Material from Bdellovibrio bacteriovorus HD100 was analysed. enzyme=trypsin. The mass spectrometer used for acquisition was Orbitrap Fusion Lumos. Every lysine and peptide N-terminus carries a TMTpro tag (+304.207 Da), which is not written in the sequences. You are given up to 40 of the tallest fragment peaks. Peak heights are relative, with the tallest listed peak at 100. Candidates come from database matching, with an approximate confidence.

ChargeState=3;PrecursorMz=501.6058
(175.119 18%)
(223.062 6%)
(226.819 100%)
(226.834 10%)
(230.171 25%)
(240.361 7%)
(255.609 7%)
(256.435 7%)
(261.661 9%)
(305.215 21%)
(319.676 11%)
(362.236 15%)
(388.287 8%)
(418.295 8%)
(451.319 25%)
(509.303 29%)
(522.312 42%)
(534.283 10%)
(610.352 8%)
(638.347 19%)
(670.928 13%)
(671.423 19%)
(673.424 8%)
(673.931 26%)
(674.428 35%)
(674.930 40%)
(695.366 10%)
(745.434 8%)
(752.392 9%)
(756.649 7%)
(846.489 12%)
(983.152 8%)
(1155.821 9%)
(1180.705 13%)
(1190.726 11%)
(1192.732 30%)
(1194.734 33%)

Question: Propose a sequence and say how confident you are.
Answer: GFEGGQTPLHR
Match probability: 99%
Also possible: none

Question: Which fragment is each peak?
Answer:
175.12  y1
261.66  y4^2
305.22  cleaved tag
362.24  b1
509.30  b2
522.31  y4
610.35  a3
638.35  b3
695.37  b4
752.39  b5

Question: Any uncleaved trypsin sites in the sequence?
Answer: No missed sites.

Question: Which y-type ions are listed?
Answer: y1 and y4.

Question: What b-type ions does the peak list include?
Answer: b1, b2, b3, b4 and b5.

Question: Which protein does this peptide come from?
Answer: Large ribosomal subunit protein uL15 (rplO, Q6MJ31), residues 50 to 60.